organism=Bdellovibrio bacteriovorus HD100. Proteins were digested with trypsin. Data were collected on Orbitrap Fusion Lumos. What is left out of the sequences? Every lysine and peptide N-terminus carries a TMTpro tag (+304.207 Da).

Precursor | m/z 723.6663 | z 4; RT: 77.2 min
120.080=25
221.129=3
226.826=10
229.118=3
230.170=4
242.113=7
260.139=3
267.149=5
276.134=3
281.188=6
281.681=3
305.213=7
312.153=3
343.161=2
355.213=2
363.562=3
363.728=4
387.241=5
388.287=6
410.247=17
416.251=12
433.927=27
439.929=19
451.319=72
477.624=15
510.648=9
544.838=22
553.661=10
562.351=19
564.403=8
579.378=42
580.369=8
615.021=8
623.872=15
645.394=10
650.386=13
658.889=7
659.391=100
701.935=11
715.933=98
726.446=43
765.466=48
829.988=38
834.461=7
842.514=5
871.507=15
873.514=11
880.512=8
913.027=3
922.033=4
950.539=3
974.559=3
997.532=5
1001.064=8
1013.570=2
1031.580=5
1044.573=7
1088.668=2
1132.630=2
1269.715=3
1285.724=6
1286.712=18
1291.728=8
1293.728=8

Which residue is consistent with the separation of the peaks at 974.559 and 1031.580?
The difference is 57.021, which corresponds to glycine (G), residue mass 57.021.

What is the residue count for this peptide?
The peptide is 18 residues long.

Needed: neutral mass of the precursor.
2890.636 Da = 4 × (m/z − 1.00728).

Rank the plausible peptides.
HKVDASAIVETTGTFFQK
Estimated probability: 99%
Lower-ranked matches: none found

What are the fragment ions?
120.080 imm(F) | 229.118 internal VE | 276.134 internal FQ | 281.681 y2-NH3++ | 305.213 tag ion | 355.213 y3-NH3++ | 363.562 b4+++ | 363.728 y3++ | 387.241 b5+++ | 416.251 b6+++ | 439.929 b7+++ | 451.319 y1 | 477.624 b8+++ | 510.648 b9+++ | 544.838 b4++ | 553.661 b10+++ | 562.351 y2-NH3 | 579.378 y2 | 623.872 b6++ | 650.386 b7-H2O++ | 659.391 b7++ | 715.933 b8++ | 726.446 y3 | 765.466 b9++ | 829.988 b10++ | 871.507 b11-H2O++ | 873.514 y4 | 880.512 b11++ | 922.033 b12-H2O++ | 950.539 b13-H2O++ | 974.559 y5 | 1001.064 b14-H2O++ | 1013.570 y6-H2O | 1031.580 y6 | 1088.668 b4 | 1132.630 y7

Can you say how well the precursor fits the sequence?
Error in ppm: -0.5 (calculated m/z 723.6666).

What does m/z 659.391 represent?
m/z: 659.391 | Ion: b7++ | Description: the first 7 residues (HKVDASA), charge 2+